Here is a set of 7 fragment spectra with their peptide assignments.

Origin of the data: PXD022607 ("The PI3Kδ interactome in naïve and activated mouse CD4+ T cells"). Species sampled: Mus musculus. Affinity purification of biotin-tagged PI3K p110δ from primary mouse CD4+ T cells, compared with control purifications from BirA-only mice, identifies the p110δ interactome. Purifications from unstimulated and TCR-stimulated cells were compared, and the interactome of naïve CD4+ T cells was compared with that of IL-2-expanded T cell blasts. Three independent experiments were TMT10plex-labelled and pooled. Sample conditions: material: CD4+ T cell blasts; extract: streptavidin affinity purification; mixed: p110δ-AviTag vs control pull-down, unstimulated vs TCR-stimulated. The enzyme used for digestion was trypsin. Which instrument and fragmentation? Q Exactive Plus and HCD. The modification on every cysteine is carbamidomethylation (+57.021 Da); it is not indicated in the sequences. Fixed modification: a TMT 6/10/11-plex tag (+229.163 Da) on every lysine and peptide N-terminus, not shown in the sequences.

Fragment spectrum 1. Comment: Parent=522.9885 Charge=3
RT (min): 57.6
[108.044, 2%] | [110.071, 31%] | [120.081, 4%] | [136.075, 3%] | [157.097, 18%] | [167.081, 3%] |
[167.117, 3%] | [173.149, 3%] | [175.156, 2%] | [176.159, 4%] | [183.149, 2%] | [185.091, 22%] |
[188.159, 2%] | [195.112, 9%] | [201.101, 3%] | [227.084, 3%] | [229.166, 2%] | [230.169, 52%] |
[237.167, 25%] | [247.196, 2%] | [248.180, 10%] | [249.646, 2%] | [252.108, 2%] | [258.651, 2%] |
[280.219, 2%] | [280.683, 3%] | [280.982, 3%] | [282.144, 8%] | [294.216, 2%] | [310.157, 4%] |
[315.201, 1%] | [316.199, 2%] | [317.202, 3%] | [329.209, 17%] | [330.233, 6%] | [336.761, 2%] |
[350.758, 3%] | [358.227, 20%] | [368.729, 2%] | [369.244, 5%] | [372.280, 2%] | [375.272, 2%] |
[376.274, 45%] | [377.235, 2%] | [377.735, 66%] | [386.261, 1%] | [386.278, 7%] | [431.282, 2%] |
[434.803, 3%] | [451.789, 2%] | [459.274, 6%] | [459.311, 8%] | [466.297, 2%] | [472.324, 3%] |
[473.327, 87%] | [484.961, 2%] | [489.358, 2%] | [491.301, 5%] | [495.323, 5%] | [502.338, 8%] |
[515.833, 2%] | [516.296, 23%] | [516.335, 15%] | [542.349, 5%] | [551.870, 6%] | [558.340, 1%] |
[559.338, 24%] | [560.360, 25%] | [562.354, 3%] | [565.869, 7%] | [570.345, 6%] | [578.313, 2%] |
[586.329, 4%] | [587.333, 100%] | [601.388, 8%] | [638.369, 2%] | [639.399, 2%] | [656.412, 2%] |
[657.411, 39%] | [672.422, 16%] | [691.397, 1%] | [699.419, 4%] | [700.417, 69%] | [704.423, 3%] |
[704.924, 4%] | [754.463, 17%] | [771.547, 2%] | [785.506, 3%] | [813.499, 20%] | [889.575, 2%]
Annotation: [(376.27, "y1"), (473.33, "y2"), (237.17, "y2++"), (560.36, "y3"), (280.68, "y3++"), (657.41, "y4"), (329.21, "y4++"), (754.46, "y5"), (377.74, "y5++"), (358.23, "b1"), (459.27, "b2"), (516.30, "b3"), (587.33, "b4"), (700.42, "b5"), (813.50, "b6"), (542.35, "y3-H2O"), (639.40, "y4-H2O"), (368.73, "y5-H2O++"), (330.23, "a1"), (431.28, "a2"), (559.34, "a4"), (672.42, "a5"), (785.51, "a6"), (157.10, "int(PS-CO)"), (167.08, "int(PS-H2O)"), (167.12, "int(PP-CO)"), (185.09, "int(PS)"), (195.11, "int(PP)"), (282.14, "int(PPS)"), (230.17, "tag ion")]
Best hit: QTGAILPPSPK
Match confidence: very strong

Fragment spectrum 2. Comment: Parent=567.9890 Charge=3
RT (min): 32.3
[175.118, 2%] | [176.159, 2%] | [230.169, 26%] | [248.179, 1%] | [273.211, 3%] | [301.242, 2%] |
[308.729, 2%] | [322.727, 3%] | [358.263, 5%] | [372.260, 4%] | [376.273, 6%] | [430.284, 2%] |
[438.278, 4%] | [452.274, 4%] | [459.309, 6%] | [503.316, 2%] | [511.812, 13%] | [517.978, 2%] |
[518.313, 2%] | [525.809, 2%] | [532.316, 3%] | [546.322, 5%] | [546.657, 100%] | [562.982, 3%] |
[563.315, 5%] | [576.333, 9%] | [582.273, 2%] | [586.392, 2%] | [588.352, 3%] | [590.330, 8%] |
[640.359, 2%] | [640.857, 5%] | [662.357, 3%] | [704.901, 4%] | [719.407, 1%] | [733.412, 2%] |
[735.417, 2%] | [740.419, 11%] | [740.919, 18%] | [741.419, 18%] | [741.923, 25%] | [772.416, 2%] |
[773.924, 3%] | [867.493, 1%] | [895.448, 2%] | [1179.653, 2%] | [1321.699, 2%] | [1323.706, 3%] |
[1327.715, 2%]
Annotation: [(376.27, "y1"), (322.73, "b2++"), (372.26, "b3++"), (452.27, "b4++"), (525.81, "b5++"), (1179.65, "b6"), (590.33, "b6++"), (358.26, "y1-H2O"), (459.31, "y2-CH4SO"), (588.35, "y3-CH4SO"), (735.42, "y4-CH4SO"), (895.45, "y5-CH4SO"), (546.66, "precursor-CH4SO+++"), (230.17, "tag ion")]
Best hit: GKVCFEM[+15.9949]K
Match confidence: strong

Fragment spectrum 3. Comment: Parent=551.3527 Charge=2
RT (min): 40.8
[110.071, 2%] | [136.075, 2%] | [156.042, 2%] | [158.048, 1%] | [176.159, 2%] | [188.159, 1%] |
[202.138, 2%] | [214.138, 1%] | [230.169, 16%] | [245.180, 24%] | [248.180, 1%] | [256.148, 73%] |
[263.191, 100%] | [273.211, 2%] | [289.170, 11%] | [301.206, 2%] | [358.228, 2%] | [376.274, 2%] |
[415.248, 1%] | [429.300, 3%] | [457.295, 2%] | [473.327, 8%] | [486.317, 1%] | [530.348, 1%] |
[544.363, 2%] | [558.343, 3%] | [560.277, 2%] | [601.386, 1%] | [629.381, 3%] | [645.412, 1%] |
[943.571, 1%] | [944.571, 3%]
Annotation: [(376.27, "y1"), (473.33, "y2"), (544.36, "y3"), (645.41, "y4"), (301.21, "b1"), (358.23, "b2"), (457.30, "b3"), (558.34, "b4"), (629.38, "b5"), (273.21, "a1"), (429.30, "a3"), (530.35, "a4"), (601.39, "a5"), (230.17, "tag ion")]
Best hit: AGVTAPK
Match confidence: strong

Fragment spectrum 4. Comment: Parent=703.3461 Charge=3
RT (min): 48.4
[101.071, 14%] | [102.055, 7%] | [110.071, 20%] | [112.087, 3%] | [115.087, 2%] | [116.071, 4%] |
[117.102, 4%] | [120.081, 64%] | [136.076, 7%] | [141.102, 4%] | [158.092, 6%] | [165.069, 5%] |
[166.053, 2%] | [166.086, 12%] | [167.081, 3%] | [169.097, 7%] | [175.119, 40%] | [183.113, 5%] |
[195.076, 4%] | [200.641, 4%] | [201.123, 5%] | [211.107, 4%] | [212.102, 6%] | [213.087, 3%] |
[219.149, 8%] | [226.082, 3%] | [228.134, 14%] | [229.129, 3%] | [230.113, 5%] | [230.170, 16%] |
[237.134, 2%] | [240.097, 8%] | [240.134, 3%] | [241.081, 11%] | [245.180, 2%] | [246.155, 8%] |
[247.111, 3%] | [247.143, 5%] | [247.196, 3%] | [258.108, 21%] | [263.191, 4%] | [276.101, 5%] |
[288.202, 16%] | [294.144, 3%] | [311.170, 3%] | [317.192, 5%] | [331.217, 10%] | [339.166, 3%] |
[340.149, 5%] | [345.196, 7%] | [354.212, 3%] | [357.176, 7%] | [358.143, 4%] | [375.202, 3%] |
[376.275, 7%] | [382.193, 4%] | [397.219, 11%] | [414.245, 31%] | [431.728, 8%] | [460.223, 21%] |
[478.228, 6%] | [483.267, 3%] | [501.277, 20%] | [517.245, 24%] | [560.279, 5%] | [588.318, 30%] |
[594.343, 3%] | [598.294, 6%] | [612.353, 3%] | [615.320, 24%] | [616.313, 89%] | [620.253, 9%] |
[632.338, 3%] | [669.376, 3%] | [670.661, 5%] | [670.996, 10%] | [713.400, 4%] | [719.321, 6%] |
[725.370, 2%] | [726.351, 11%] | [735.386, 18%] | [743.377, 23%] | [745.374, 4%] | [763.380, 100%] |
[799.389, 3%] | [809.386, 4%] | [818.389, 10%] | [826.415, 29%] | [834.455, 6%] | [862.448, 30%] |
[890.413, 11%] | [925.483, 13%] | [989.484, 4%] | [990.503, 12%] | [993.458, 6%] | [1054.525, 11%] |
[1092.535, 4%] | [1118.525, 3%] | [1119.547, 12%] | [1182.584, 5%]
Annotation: [(175.12, "y1"), (246.16, "y2"), (317.19, "y3"), (414.25, "y4"), (501.28, "y5"), (615.32, "y6"), (743.38, "y7"), (890.41, "y8"), (989.48, "y9"), (1118.53, "y10"), (345.20, "b1"), (460.22, "b2"), (517.25, "b3"), (616.31, "b4"), (763.38, "b5"), (862.45, "b6"), (990.50, "b7"), (1119.55, "b8"), (158.09, "y1-NH3"), (229.13, "y2-NH3"), (397.22, "y4-NH3"), (483.27, "y5-H2O"), (725.37, "y7-H2O"), (726.35, "y7-NH3"), (826.42, "y8-CH4SO"), (925.48, "y9-CH4SO"), (1054.53, "y10-CH4SO"), (1182.58, "y11-CH4SO"), (745.37, "b5-H2O"), (588.32, "a4"), (735.39, "a5"), (834.46, "a6"), (141.10, "int(PA-CO)"), (169.10, "int(PA)"), (219.15, "int(VF-CO)"), (228.13, "int(VQ)"), (230.11, "int(QE-CO)"), (240.10, "int(QE-H2O)"), (240.13, "int(PAA)"), (247.11, "int(VM[+15.9949])"), (247.14, "int(VF)"), (258.11, "int(QE)"), (276.10, "int(M[+15.9949]Q)"), (339.17, "int(VQE-H2O)"), (357.18, "int(VQE)"), (375.20, "int(FVQ)"), (101.07, "imm Q"), (102.06, "imm E"), (112.09, "imm R-NH3"), (120.08, "imm F"), (230.17, "tag ion")]
Best hit: DDGVFVQEVM[+15.9949]QNSPAAR
Match confidence: very strong

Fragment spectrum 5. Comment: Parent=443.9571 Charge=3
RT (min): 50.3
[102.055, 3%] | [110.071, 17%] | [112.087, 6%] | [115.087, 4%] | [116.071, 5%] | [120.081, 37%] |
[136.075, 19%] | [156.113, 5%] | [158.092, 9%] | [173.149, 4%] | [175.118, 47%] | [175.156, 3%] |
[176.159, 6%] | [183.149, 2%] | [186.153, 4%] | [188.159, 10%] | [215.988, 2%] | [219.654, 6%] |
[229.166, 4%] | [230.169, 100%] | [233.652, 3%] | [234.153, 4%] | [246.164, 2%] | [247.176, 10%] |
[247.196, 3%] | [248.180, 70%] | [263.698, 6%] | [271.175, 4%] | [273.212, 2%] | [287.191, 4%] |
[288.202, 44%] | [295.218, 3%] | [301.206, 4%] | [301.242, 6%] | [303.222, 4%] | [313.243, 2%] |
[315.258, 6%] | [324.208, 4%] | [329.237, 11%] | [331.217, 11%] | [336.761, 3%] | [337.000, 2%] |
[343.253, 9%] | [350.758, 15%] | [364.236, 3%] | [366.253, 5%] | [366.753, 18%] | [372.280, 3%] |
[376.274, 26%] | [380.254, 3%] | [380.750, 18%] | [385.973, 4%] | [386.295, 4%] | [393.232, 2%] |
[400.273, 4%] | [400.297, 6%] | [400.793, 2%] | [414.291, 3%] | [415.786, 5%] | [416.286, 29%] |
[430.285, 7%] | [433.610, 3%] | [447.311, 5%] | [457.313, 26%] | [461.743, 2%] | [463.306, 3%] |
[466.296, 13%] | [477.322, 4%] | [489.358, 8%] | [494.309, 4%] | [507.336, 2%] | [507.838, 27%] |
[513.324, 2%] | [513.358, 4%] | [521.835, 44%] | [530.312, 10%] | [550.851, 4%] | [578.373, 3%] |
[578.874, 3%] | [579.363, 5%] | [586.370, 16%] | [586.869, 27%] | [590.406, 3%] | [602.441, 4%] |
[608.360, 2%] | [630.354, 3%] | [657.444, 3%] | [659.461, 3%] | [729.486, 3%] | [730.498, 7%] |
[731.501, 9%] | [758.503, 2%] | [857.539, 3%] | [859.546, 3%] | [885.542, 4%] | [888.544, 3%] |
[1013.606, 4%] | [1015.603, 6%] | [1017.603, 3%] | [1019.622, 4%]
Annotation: [(175.12, "y1"), (288.20, "y2"), (630.35, "y5"), (494.31, "y6++"), (343.25, "b1"), (350.76, "b2++"), (400.30, "b3++"), (457.31, "b4++"), (521.84, "b5++"), (578.37, "b6++"), (158.09, "y1-NH3"), (271.18, "y2-NH3"), (513.32, "b5-NH3++"), (315.26, "a1"), (102.06, "imm E"), (112.09, "imm R-NH3"), (230.17, "tag ion"), (578.87, "b6++ iso1")]
Best hit: LKVNELR
Match confidence: strong

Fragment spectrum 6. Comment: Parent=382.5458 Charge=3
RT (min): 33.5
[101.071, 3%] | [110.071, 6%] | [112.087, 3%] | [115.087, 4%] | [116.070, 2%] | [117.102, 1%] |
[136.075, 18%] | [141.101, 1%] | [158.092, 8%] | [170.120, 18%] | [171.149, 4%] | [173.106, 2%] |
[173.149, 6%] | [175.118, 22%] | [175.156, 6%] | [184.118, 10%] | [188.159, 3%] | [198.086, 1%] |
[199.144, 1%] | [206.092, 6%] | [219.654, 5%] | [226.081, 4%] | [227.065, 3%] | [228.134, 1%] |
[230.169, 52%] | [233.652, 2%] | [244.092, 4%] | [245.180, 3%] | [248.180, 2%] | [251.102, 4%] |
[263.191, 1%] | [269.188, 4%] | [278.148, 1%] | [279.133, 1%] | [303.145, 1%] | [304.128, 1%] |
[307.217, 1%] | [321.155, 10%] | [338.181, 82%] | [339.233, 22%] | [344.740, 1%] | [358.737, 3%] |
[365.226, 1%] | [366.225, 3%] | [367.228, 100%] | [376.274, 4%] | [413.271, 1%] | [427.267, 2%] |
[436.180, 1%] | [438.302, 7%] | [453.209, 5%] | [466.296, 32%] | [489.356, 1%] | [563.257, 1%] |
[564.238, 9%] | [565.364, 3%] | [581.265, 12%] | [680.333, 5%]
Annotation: [(175.12, "y1"), (338.18, "y2"), (453.21, "y3"), (581.27, "y4"), (680.33, "y5"), (367.23, "b1"), (184.12, "b1++"), (466.30, "b2"), (233.65, "b2++"), (565.36, "b3"), (158.09, "y1-NH3"), (321.16, "y2-NH3"), (436.18, "y3-NH3"), (563.26, "y4-H2O"), (564.24, "y4-NH3"), (339.23, "a1"), (438.30, "a2"), (171.15, "int(VV-CO)"), (199.14, "int(VV)"), (228.13, "int(VQ)"), (244.09, "int(QD)"), (101.07, "imm Q"), (110.07, "imm H"), (112.09, "imm R-NH3"), (136.08, "imm Y"), (230.17, "tag ion")]
Best hit: HVVQDYR
Match confidence: very strong

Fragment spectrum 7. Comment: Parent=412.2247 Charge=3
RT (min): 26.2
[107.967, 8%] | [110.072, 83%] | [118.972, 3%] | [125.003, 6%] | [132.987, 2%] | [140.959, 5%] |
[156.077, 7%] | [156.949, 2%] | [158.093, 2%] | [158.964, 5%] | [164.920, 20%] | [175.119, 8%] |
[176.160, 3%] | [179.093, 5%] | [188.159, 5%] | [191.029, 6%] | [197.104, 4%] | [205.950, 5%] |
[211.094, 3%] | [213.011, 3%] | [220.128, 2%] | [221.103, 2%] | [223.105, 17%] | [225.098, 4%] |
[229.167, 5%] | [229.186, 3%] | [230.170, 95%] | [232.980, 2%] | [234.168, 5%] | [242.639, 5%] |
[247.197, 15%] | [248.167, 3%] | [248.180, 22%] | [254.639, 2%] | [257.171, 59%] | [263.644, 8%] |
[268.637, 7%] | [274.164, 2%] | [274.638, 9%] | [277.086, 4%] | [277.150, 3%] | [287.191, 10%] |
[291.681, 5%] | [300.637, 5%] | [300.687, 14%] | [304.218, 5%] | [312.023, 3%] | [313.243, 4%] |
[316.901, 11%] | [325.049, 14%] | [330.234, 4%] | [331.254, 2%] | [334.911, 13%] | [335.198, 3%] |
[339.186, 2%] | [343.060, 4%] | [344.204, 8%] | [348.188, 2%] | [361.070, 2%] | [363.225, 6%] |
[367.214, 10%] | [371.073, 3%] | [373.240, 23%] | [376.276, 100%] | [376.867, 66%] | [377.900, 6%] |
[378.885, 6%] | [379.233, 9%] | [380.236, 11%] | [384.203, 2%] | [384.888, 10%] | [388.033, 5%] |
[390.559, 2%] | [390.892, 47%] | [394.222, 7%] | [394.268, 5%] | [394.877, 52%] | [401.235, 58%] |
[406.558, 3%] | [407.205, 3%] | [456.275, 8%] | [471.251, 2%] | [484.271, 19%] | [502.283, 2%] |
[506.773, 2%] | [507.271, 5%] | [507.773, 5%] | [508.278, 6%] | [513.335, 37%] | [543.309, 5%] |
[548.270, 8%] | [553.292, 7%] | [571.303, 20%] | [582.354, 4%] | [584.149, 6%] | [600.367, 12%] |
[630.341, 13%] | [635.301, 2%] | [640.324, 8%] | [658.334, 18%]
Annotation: [(376.28, "y1"), (513.34, "y2"), (257.17, "y2++"), (600.37, "y3"), (300.69, "y3++"), (344.20, "y4++"), (287.19, "b1"), (401.24, "b2"), (548.27, "b3"), (635.30, "b4"), (582.35, "y3-H2O"), (291.68, "y3-H2O++"), (335.20, "y4-H2O++"), (384.20, "b2-NH3"), (484.27, "b3-CH4SO"), (571.30, "b4-CH4SO"), (658.33, "b5-CH4SO"), (373.24, "a2"), (390.89, "precursor-CH4SO+++"), (110.07, "imm H"), (230.17, "tag ion")]
Best hit: GNM[+15.9949]SSHK
Match confidence: very strong